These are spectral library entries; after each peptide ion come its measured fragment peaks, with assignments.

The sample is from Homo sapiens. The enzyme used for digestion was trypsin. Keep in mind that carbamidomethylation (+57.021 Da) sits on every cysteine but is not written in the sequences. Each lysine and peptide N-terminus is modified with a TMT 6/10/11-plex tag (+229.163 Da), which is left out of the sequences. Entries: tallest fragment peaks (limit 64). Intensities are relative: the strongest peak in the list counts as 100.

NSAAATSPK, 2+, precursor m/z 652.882
| 137.78 | 2 |
| 173.15 | 4 |
| 175.16 | 2 |
| 176.16 | 8 |
| 186.15 | 3 |
| 188.16 | 11 |
| 230.17 | 84 | [intact tag]
| 244.17 | 2 |
| 247.20 | 3 |
| 248.18 | 2 |
| 265.67 | 2 |
| 316.22 | 12 | [a1]
| 318.21 | 3 |
| 344.21 | 29 | [b1]
| 376.27 | 19 | [y1]
| 400.67 | 2 |
| 403.25 | 17 | [a2]
| 431.24 | 31 | [b2]
| 473.33 | 100 | [y2]
| 474.29 | 14 | [a3]
| 484.27 | 3 | [b3-H2O]
| 502.28 | 33 | [b3]
| 545.32 | 7 | [a4]
| 560.36 | 27 | [y3]
| 573.32 | 39 | [b4]
| 616.36 | 4 | [a5]
| 644.36 | 36 | [b5]
| 660.66 | 2 |
| 661.41 | 20 | [y4]
| 701.39 | 9 |
| 717.41 | 3 | [a6]
| 727.39 | 7 | [b6-H2O]
| 732.44 | 18 | [y5]
| 745.40 | 29 | [b6]
| 803.48 | 19 | [y6]
| 804.44 | 3 | [a7]
| 814.43 | 12 | [b7-H2O]
| 832.44 | 26 | [b7]
| 874.52 | 8 | [y7]
| 961.56 | 16 | [y8]
| 1075.60 | 4 |
| 1130.62 | 3 |
| 1132.62 | 3 |
| 1146.64 | 17 |
| 1149.65 | 15 |
Confidence: 99%

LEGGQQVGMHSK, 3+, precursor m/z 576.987
| 101.07 | 26 | [immonium Q]
| 104.05 | 9 | [immonium M]
| 110.07 | 71 | [immonium H]
| 113.07 | 2 |
| 115.05 | 2 | [int(GG)]
| 173.15 | 2 |
| 183.11 | 4 |
| 186.09 | 8 | [int(GQ)]
| 225.10 | 5 | [int(HS)]
| 229.17 | 3 |
| 230.17 | 39 | [intact tag]
| 240.10 | 6 |
| 243.11 | 6 | [int(GGQ)]
| 269.11 | 6 | [int(MH)]
| 291.68 | 13 | [y3-H2O++]
| 293.67 | 4 |
| 297.12 | 4 |
| 302.19 | 4 |
| 308.12 | 5 |
| 315.26 | 7 | [a1]
| 326.13 | 4 | [int(GMH)]
| 343.25 | 14 | [b1]
| 354.14 | 3 |
| 357.20 | 2 | [y4-H2O++]
| 357.70 | 9 |
| 366.21 | 5 |
| 376.28 | 31 | [y1]
| 377.20 | 2 |
| 394.72 | 4 | [y5++]
| 421.73 | 4 |
| 444.30 | 3 | [a2]
| 462.31 | 3 |
| 463.31 | 100 | [y2]
| 472.30 | 25 | [b2]
| 496.72 | 5 |
| 511.31 | 2 | [b3-H2O]
| 529.32 | 22 | [b3]
| 558.35 | 3 | [a4]
| 568.33 | 5 | [b4-H2O]
| 582.36 | 6 | [y3-H2O]
| 585.35 | 2 |
| 586.34 | 42 | [b4]
| 600.37 | 64 | [y3]
| 603.37 | 25 |
| 617.27 | 3 |
| 686.40 | 19 | [a5]
| 713.40 | 3 | [y4-H2O]
| 714.40 | 56 | [b5]
| 731.42 | 20 |
| 753.39 | 3 |
| 770.42 | 4 | [y5-H2O]
| 788.43 | 37 | [y5]
| 814.46 | 15 | [a6]
| 825.43 | 3 | [b6-NH3]
| 842.46 | 49 | [b6]
| 887.50 | 9 | [y6]
| 896.51 | 3 |
| 913.53 | 4 | [a7]
| 941.52 | 10 | [b7]
| 981.52 | 4 | [b8-NH3]
| 997.57 | 4 |
| 998.55 | 29 | [b8]
| 1101.59 | 4 | [a9]
| 1129.59 | 7 | [b9]
Confidence: 99%

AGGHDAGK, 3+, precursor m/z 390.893
| 110.07 | 100 | [immonium H]
| 140.97 | 2 |
| 158.98 | 2 |
| 159.08 | 4 |
| 161.00 | 3 |
| 167.09 | 2 |
| 173.15 | 1 |
| 176.16 | 1 |
| 218.98 | 5 |
| 230.17 | 17 | [intact tag]
| 236.99 | 2 |
| 252.97 | 3 |
| 253.09 | 3 | [int(HD)]
| 262.66 | 19 |
| 273.21 | 3 | [a1]
| 276.66 | 8 | [b4++]
| 298.18 | 3 |
| 301.21 | 4 | [b1]
| 334.17 | 7 | [b5++]
| 358.23 | 12 | [b2]
| 376.28 | 7 | [y1]
| 387.26 | 14 | [a3]
| 415.25 | 71 | [b3]
| 433.30 | 26 | [y2]
| 504.33 | 21 | [y3]
| 524.31 | 3 | [a4]
| 552.31 | 2 | [b4]
| 601.35 | 2 | [y4-H2O]
| 619.36 | 12 | [y4]
| 667.33 | 3 | [b5]
Confidence: 99%